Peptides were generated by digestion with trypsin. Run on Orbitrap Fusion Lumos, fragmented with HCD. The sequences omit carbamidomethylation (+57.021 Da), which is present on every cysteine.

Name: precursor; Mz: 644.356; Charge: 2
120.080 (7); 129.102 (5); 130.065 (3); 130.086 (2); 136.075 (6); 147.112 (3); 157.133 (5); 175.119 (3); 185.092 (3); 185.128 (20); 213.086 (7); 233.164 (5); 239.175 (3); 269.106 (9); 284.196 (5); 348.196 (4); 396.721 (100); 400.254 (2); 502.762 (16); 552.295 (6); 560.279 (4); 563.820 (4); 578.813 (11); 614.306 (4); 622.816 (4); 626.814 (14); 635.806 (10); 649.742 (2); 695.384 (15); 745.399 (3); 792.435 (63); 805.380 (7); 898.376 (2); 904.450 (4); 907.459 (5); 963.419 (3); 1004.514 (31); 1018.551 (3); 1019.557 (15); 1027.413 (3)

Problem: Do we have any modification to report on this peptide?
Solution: The answer is no.

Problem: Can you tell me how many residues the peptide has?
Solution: It contains 13 residues.

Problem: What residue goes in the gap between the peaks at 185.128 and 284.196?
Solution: The peaks are 99.068 apart, matching valine (V) with residue mass 99.068.

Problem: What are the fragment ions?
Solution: y1 (175.119), y7 (695.384), y7++ (348.196), y8 (792.435), y8++ (396.721), y9 (907.459), y10 (1004.514), y10++ (502.762), y11++ (552.295), b2 (185.128), b3 (284.196), a2 (157.133), internal-PD-CO (185.092), internal-PD (213.086)

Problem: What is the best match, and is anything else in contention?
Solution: {"ALVPDPPGPPTAR": "99%"}